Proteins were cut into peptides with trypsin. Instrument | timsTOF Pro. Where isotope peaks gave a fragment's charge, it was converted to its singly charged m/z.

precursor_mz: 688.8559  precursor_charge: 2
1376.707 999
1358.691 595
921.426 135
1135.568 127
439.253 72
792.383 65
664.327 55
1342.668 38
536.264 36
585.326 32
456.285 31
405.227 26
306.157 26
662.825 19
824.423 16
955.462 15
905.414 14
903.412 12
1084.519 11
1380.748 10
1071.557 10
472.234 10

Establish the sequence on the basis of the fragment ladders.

The neutral mass calculated from the precursor m/z 688.8559 and charge 2+ is 1375.697 Da.

y series (read from the C-terminus; start 19.018, water plus a proton):
y2 306.157: +287.139 = possibly M + R, or T + W (order not shown)
y3 405.227: +99.070 = V
y4 536.264: +131.037 = M
y5 664.327: +128.063 = Q
y6 792.383: +128.056 = Q
y7 921.426: +129.043 = E
y 1135.568: +214.142 = possibly L/I + T (order not shown)
MH+ - last y ion: 241.14 = possibly L/I + Q (order not shown)

The b-ion series, read from the N-terminus, with a start of 1.007 (one proton):
b 456.285: +455.278 = unidentified residues
b 585.326: +129.041 = E
b 1071.557: +486.231 = unidentified residues
Remainder from the last b ion to MH+ minus water: 287.14 = possibly M + R, or T + W (order not shown)

The steps fix [241.14 Da][214.142 Da]EQQMV[287.139 Da], where a mass stands for residues that they leave open.

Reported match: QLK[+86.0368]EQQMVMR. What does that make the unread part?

The gap of 241.14 is QL, calculated 241.143.
The gap of 214.142 is K[+86.0368], calculated 214.132.
The gap of 287.139 is MR, calculated 287.142.
The peptide's calculated mass is 1375.695 Da.

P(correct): 0.90
What each peak is: 306.157 (y2) | 405.227 (y3) | 439.253 (b3-NH3) | 456.285 (b3) | 536.264 (y4) | 585.326 (b4) | 664.327 (y5) | 792.383 (y6) | 824.423 (b6-NH3) | 903.412 (y7-H2O) | 921.426 (y7) | 955.462 (b7-NH3) | 1071.557 (b8) | 1135.568 (y8) | 1376.707 (prec)